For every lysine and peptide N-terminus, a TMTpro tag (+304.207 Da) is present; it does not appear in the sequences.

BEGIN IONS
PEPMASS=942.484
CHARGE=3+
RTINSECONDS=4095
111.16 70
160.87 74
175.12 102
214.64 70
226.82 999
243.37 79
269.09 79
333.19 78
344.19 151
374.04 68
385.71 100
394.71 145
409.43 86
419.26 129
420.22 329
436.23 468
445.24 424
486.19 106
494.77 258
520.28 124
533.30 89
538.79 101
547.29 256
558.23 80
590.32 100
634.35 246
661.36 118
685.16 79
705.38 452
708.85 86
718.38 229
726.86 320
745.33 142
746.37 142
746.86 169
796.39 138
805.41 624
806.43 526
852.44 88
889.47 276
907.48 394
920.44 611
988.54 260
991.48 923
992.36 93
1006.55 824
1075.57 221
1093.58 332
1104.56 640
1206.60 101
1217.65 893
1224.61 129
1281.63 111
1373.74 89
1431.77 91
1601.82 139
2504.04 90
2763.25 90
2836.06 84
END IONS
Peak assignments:
* 175.12 = y(1)+ +R
* 333.19 = y(3)+ +GT
* 420.22 = y(4)+ +S
* 590.32 = y(6)+ +AV
* 661.36 = y(7)+ +A
* 718.38 = y(8)+ +G
* 805.41 = y(9)+ +S
* 920.44 = y(10)+ +D
* 991.48 = y(11)+ +A
* 1104.56 = y(12)+ +L
* 1217.65 = y(13)+ +L
* 1373.74 = y(15)+ +GV
* 1601.82 = y(18)+ +GNG
* 419.26 = b(1)+ +N
* 533.30 = b(3)+ +GG
* 634.35 = b(4)+ +T
* 705.38 = b(5)+ +A
* 806.43 = b(6)+ +T
* 907.48 = b(7)+ +T
* 1006.55 = b(8)+ +V
* 1093.58 = b(9)+ +S
* 1224.61 = b(10)+ +M
* 1281.63 = b(11)+ +G
* 889.47 = b(7)-H2O+
* 988.54 = b(8)-H2O+
* 1075.57 = b(9)-H2O+
* 1206.60 = b(10)-H2O+
Best match: NGGTATTVSMGNGGVLLADSGAAVSGTR [confident]
Chemical formula: C109[13C]7H198N34[15N]2O43S
Monoisotopic mass: 2824.4310 Da
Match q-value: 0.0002
Measured neutral mass: 2824.430 Da
Order taken from the database: N12-G13, G14-V15, A23-V24, G26-T27

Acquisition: Peptides were generated by digestion with trypsin. Instrument | Orbitrap Fusion Lumos.